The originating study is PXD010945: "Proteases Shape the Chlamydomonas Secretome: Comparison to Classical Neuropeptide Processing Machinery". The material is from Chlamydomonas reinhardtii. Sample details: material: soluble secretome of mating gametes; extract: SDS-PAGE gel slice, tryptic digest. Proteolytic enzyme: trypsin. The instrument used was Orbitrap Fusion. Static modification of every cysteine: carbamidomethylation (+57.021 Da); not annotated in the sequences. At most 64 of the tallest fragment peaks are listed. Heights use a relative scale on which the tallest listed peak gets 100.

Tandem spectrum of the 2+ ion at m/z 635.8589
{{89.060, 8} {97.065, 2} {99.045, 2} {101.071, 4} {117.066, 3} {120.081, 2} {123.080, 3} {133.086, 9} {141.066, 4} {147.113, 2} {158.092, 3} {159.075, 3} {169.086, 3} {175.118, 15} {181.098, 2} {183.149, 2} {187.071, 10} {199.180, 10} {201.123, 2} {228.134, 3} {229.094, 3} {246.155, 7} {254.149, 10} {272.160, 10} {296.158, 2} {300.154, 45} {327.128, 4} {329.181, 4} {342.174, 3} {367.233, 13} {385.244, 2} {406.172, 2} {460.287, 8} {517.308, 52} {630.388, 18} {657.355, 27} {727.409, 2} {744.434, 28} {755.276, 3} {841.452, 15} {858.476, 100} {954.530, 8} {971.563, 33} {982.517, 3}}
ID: ADLINNLGTIAR (0.99)
Modified residues: none; Formula: C54H95N17O18; Monoisotopic mass: 1269.7041 Da; Error: -0.7 ppm; Explained intensity: 74%; Backbone bonds with an ion: 9 of 11; From protein: Histidine kinase/HSP90-like ATPase domain-containing protein (CHLRE_09g386750v5, A8J1U1); Protein positions: 91-102; Organism: Chlamydomonas reinhardtii; Neutral mass: 1269.703 Da; Order taken from the database: A1-D2, T9-I10
Explained peaks: y8 at 858.476, y5 at 517.308, b3 at 300.154, y9 at 971.563, y7 at 744.434, y6 at 630.388, y1 at 175.118, y8-NH3 at 841.452, b2 at 187.071, a3 at 272.160, y9-NH3 at 954.530, y4 at 460.287, y2 at 246.155, int INN at 342.174, a2 at 159.075, int NN at 229.094, int IN at 228.134, y1-NH3 at 158.092, int LGTI at 385.244, y7-NH3 at 727.409